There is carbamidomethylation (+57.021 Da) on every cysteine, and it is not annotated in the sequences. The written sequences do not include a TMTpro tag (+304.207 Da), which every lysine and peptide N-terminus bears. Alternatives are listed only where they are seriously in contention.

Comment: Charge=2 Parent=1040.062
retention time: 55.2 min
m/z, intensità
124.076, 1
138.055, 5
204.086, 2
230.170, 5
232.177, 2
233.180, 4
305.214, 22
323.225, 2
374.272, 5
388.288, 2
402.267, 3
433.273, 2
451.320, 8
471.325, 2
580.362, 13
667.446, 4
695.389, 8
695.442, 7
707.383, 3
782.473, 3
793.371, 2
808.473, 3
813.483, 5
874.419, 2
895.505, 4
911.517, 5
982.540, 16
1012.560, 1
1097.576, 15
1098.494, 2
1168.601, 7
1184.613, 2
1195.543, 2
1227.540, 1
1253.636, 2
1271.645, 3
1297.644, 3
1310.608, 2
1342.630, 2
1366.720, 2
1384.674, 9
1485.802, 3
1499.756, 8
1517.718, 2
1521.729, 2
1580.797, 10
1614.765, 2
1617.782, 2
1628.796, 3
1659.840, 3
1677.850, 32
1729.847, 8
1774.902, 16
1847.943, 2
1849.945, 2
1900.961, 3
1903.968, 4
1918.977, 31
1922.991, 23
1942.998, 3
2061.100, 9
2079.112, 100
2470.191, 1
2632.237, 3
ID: PPPVSEADSSIDEK
Confidence in the match: near certain, 99%
Modified residues: only the fixed ones | Chemical formula: C78[13C]14H149N17[15N]4O32 | Theoretical neutral mass: 2078.1029 Da | Share of listed intensity explained: 61% | Protein match: Microtubule-associated protein 2 (Map2, P15146) | Position in protein: 1183-1196 | Observed mass: 2078.109 Da | Cleavage: one end was not made by the enzyme
Explained peaks: precursor+ (2079.112), y13+ (1677.850), tag ion (305.214), b8+ (1097.576), y2+ (580.362), y12+ (1580.797), y10+ (1384.674), y3+ (695.389), y1+ (451.320), b12+ (1499.756), y8+ (1168.601), b4+ (695.442), b6+ (911.517), a1+ (374.272), y5+ (895.505), a4+ (667.446), b5+ (782.473), y4+ (808.473), y13-H2O+ (1659.840), y9+ (1297.644), b13+ (1628.796), b10+ (1271.645), b1+ (402.267), a2+ (471.325), b9+ (1184.613), b11-H2O+ (1366.720), b10-H2O+ (1253.636)

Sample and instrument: The sample is from Rattus norvegicus. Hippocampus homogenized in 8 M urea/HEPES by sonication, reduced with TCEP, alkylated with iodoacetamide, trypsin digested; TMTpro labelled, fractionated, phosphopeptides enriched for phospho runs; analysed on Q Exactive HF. The sample: material: hippocampus; time: aged (70 weeks old at start); tmt mix: ethanol gavage and water gavage rats; fraction: 14. Cleaved with trypsin. The experiment used Q Exactive HF as its mass spectrometer.